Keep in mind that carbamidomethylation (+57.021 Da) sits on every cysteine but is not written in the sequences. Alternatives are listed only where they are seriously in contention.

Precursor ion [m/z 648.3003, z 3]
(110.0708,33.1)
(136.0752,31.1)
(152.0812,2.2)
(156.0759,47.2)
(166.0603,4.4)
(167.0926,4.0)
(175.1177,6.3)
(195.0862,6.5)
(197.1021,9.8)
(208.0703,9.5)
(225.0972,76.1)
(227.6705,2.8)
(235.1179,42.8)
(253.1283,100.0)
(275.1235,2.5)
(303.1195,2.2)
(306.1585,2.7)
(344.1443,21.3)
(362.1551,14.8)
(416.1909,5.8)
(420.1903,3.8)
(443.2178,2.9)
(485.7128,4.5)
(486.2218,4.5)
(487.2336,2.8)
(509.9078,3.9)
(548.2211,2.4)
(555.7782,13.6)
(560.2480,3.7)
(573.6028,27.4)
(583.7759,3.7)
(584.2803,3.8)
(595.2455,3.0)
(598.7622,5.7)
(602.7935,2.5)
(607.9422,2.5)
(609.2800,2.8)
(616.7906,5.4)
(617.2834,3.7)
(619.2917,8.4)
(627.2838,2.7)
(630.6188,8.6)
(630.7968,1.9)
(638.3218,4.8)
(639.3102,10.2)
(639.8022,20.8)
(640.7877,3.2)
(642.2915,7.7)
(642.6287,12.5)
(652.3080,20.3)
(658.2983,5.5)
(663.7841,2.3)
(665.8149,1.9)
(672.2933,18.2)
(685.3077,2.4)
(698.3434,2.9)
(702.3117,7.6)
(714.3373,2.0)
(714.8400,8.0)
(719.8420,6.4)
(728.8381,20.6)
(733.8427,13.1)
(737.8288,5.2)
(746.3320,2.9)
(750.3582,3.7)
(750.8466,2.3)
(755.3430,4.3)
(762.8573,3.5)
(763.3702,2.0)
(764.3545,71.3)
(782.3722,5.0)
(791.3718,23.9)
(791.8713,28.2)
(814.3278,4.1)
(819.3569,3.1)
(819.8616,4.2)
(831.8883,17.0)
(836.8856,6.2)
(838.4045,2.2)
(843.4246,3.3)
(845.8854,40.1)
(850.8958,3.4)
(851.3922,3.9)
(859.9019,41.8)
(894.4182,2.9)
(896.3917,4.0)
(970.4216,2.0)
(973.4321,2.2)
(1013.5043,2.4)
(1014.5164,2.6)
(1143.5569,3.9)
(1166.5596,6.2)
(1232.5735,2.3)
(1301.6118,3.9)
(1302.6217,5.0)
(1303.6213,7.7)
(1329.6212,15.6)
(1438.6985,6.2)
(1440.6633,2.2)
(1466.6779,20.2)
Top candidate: SHHGEHERPEFIAYPH
Confidence: 0.99
Competing matches: none
Elemental formula: C87H119N27O25
Monoisotopic mass: 1941.8870 Da
Error: -4.1 ppm
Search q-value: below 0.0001
Protein: Cytochrome c oxidase subunit 6A1, mitochondrial (COX6A1, P12074)
Location: 61-76
Taxon: Homo sapiens
Order taken from the database: H6-R8, P9-E10
Peak assignments: 156.0759 -> y_1; 253.1283 -> y_2; 416.1909 -> y_3; 698.3434 -> y_11^2+; 762.8573 -> y_12^2+; 791.3718 -> y_13^2+; 859.9019 -> y_14^2+; 573.6028 -> y_14^3+; 619.2917 -> y_15^3+; 225.0972 -> b_2; 362.1551 -> b_3; 548.2211 -> b_5; 970.4216 -> b_8; 485.7128 -> b_8^2+; 598.7622 -> b_10^2+; 672.2933 -> b_11^2+; 728.8381 -> b_12^2+; 764.3545 -> b_13^2+; 845.8854 -> b_14^2+; 894.4182 -> b_15^2+; 235.1179 -> y_2-18; 782.3722 -> y_13-18^2+; 850.8958 -> y_14-18^2+; 851.3922 -> y_14-17^2+; 344.1443 -> b_3-18; 663.7841 -> b_11-17^2+; 755.3430 -> b_13-18^2+; 836.8856 -> b_14-18^2+; 197.1021 -> a_2; 642.2915 -> precursor-18^3+; 642.6287 -> precursor-17^3+; 167.0926 -> int(HG-28); 195.0862 -> int(HG); 275.1235 -> int(HH); 110.0708 -> imm H; 136.0752 -> imm Y; 791.8713 -> y_13^2+ 13C

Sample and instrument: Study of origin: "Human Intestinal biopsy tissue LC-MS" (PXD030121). The sample under study is from Homo sapiens. Recorded for this sample: material: colon biopsy tissue; clinical group: severe ulcerative colitis; treatment: none (no infliximab history). The protease used was trypsin. Instrument and fragmentation method: Orbitrap Exploris 480, HCD.